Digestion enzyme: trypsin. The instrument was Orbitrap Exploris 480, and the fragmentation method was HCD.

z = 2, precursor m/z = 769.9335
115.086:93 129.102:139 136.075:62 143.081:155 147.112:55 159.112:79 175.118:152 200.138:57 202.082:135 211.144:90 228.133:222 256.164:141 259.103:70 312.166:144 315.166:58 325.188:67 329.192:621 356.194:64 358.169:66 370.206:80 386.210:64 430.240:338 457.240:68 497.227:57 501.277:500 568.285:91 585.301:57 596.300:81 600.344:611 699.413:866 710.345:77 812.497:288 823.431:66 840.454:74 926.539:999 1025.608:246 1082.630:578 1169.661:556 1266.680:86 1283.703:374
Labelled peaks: 175.118 y1 +R | 329.192 y3 +PG | 430.240 y4 +T | 501.277 y5 +A | 600.344 y6 +V | 699.413 y7 +V | 812.497 y8 +I | 926.539 y9 +N | 1025.608 y10 +V | 1082.630 y11 +G | 1169.661 y12 +S | 1283.703 y13 +N | 143.081 b2 +AA | 256.164 b3 +L | 370.206 b4 +N | 457.240 b5 +S | 840.454 b9 | 312.166 y3-NH3 | 1266.680 y13-NH3 | 596.300 b7-NH3 | 710.345 b8-NH3 | 823.431 b9-NH3 | 115.086 a2 | 200.138 int LN-CO | 202.082 int NS | 228.133 int LN | 259.103 int NSG | 315.166 int LNS | 358.169 int NSGV
Likeliest peptide: AALNSGVNIVVATPGR (prob. 0.99)
Elemental formula: C66H115N21O21
Explained intensity: 90%
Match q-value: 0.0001